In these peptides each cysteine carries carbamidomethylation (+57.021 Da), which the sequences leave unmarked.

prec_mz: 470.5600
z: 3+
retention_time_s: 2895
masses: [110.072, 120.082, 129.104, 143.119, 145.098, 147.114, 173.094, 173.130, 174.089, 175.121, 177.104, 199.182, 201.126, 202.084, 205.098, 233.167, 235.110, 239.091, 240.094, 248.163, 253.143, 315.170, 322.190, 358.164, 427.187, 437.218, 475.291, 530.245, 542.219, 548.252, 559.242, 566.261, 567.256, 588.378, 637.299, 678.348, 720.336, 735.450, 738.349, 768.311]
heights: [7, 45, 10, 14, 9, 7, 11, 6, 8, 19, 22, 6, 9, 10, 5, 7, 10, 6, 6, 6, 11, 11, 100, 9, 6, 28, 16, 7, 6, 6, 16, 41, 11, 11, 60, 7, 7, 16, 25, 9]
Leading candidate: NSLEDLTAEDFR
Certainty: very strong
PTMs: none
Source protein: E3 ubiquitin-protein ligase UBR5 (UBR5, O95071)
Location: 2665-2676
Order not shown by the fragments: N1-S2, E4-D5
Peaks accounted for: {"120.082": "F immonium", "145.098": "internal TA-CO", "173.094": "internal TA", "173.130": "internal SL-CO", "174.089": "a2", "175.121": "y1", "201.126": "internal SL", "202.084": "b2", "315.170": "b3", "322.190": "y2", "358.164": "internal LED", "427.187": "b4-NH3", "437.218": "y3", "542.219": "b5-NH3", "548.252": "y9++", "559.242": "b5", "566.261": "y4", "637.299": "y5", "720.336": "y6-H2O", "738.349": "y6"}

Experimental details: Sample origin: Homo sapiens. enzyme=trypsin. Fragmentation: HCD.